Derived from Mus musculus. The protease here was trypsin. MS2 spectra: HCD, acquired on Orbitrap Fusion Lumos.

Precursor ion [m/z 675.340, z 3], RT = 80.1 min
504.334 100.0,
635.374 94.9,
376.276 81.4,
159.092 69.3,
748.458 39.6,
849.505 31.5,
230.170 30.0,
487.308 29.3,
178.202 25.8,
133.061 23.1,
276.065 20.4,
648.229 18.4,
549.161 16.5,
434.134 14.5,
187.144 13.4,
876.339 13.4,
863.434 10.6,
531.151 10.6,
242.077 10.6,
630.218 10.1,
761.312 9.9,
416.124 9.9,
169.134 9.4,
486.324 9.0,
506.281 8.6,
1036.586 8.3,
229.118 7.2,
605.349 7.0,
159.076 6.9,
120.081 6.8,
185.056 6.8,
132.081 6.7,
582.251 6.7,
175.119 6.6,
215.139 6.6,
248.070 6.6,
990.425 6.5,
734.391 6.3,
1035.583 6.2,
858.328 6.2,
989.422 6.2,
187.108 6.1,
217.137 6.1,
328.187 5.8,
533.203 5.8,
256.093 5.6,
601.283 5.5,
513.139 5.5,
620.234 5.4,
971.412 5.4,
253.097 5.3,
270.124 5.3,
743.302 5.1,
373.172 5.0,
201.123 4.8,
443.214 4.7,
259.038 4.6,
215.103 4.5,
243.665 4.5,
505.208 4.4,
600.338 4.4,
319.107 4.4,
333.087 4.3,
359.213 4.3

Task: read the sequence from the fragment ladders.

The precursor at m/z 675.340, charge 3+, has a neutral mass of 2022.998 Da.

Stepping through the y ions from the C-terminus, beginning from water plus a proton (19.018):
y1 376.276: +357.258 = K(+229.16)
y2 504.334: +128.058 = Q
y3 635.374: +131.040 = M
y4 748.458: +113.084 = L/I
y5 849.505: +101.047 = T
y6 1035.583: +186.078 = W
From the last y ion up to MH+: 988.42 = a stretch of undetermined residues

Beginning at a proton (1.007), read the b ions from the N-terminus:
b2 276.065: +275.058 = tentatively C(+57.02) + D, order unknown
b3 333.087: +57.022 = G
b4 434.134: +101.047 = T
b5 549.161: +115.027 = D
b6 648.229: +99.068 = V
b7 761.312: +113.083 = L/I
b8 876.339: +115.027 = D
b9 989.422: +113.083 = L/I

Together the steps give <gap 275.058>GTDVLDLWTLMQK(tmt), with each open stretch written as its mass. I and L are not distinguished.

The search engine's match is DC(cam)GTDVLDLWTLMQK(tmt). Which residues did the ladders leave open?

DC(cam) accounts for the 275.058 gap (calc. 275.058).
Its calculated mass is 2022.996 Da, and the precursor gives 2022.998.

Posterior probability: 99%
Fragment ions: 376.276 -> y1, 504.334 -> y2, 635.374 -> y3, 748.458 -> y4, 849.505 -> y5, 1035.583 -> y6, 276.065 -> b2, 333.087 -> b3, 434.134 -> b4, 549.161 -> b5, 648.229 -> b6, 761.312 -> b7, 876.339 -> b8, 989.422 -> b9, 486.324 -> y2-H2O, 487.308 -> y2-NH3, 416.124 -> b4-H2O, 531.151 -> b5-H2O, 630.218 -> b6-H2O, 743.302 -> b7-H2O, 858.328 -> b8-H2O, 971.412 -> b9-H2O, 248.070 -> a2, 620.234 -> a6, 159.076 -> int. GT, 187.108 -> int. DV-CO, 187.144 -> int. TL-CO, 201.123 -> int. LD-CO, 215.103 -> int. DV, 215.139 -> int. TL, 229.118 -> int. LD, 319.107 -> int. C(cam)GT, 328.187 -> int. DVL, 373.172 -> int. GTDV, 443.214 -> int. DVLD, 159.092 -> immonium W, 230.170 -> intact tag, 990.425 -> b9 M+1